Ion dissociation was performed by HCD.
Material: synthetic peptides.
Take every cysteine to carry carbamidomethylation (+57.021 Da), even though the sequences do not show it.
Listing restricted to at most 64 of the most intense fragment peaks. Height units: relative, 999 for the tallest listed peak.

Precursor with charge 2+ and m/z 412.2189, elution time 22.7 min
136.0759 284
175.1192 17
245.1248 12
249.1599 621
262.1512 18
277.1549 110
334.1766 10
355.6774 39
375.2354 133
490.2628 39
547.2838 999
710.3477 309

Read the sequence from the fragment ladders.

The precursor m/z of 412.2189 at charge 2+ translates to a neutral mass of 822.423 Da.

y series, C-terminal end first, starting from the mass of water plus a proton (19.018):
y1 175.1192: +156.1014 = R
y2 262.1512: +87.0320 = S
y3 375.2354: +113.0842 = L/I
y4 490.2628: +115.0274 = D
y5 547.2838: +57.0210 = G
y6 710.3477: +163.0639 = Y
End of the y ladder to MH+: 113.08 = L/I

b ladder as read from the N-terminus, with a proton (1.007) as the base:
b2 277.1549: +276.1476 = a gap consistent with L/I + Y
b3 334.1766: +57.0217 = G

Spectrum assigned to LYGDISR (calc. 822.424 Da). These steps cannot tell L from I.

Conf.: almost certain, 99%
Annotation: {"136.0759": "immonium Y", "175.1192": "y1", "245.1248": "y2-NH3", "249.1599": "a2", "262.1512": "y2", "277.1549": "b2", "334.1766": "b3", "355.6774": "y6++", "375.2354": "y3", "490.2628": "y4", "547.2838": "y5", "710.3477": "y6"}